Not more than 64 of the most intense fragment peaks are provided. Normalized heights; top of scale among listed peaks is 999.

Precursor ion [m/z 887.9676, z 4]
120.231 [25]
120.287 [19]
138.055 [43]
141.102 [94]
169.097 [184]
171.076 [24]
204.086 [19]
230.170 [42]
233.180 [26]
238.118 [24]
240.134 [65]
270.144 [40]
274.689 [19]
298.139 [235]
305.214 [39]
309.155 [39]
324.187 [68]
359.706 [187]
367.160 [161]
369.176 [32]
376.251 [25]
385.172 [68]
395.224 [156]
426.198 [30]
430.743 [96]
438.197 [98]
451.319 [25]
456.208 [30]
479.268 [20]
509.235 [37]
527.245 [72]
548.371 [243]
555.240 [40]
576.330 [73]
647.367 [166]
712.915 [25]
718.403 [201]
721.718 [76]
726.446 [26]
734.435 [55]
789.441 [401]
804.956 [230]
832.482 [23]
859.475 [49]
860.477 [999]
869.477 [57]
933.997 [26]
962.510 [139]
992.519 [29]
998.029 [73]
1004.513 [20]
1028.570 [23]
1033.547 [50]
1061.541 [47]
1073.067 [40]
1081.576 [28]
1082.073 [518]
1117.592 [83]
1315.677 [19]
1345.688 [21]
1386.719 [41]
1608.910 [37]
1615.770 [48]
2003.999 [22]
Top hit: [TMTpro]-AAEAAAAPAESAAPAAGEEPSK[TMTpro]EEGEPK[TMTpro]
Estimated probability: 99%
Modified residues: a TMTpro tag on the N-terminus, a TMTpro tag on K22 and a TMTpro tag on K28 | Formula: C134[13C]21H249N33[15N]6O54 | Monoisotopic mass: 3547.8464 Da | Precursor mass error: -1.4 ppm | Matched intensity: 77% | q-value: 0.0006 | Organism: Homo sapiens | Measured neutral mass: 3547.841 Da | Stretches of unproven order: A2-E3, P8-A9, E10-A12, P20-S21, G25-E26
Fragment assignments: 141.102 [AP-CO internal] | 169.097 [AP internal] | 240.134 [AAP internal] | 274.689 [y2 2+] | 298.139 [PAE internal] | 305.214 [cleaved tag] | 369.176 [APAE internal] | 376.251 [b1] | 385.172 [PAES internal] | 426.198 [PAAGE internal] | 451.319 [y1] | 456.208 [PAESA internal] | 527.245 [PAESAA internal] | 548.371 [y2] | 555.240 [PAAGEE internal] | 576.330 [b3] | 647.367 [b4] | 712.915 [y7 2+] | 718.403 [b5] | 721.718 [y15 3+] | 734.435 [y4] | 789.441 [b6] | 804.956 [y9 2+] | 832.482 [a7] | 860.477 [b7] | 869.477 [y10 2+] | 933.997 [y11 2+] | 962.510 [y12 2+] | 992.519 [y6] | 998.029 [y13 2+] | 1028.570 [b9] | 1033.547 [y14 2+] | 1073.067 [y15-H2O 2+] | 1082.073 [y15 2+] | 1117.592 [y16 2+] | 1315.677 [b12] | 1386.719 [b13] | 1608.910 [y9]

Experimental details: The biological source of the sample is Homo sapiens. Protein cleavage by trypsin. How were the spectra acquired? On Orbitrap Exploris 480, using HCD.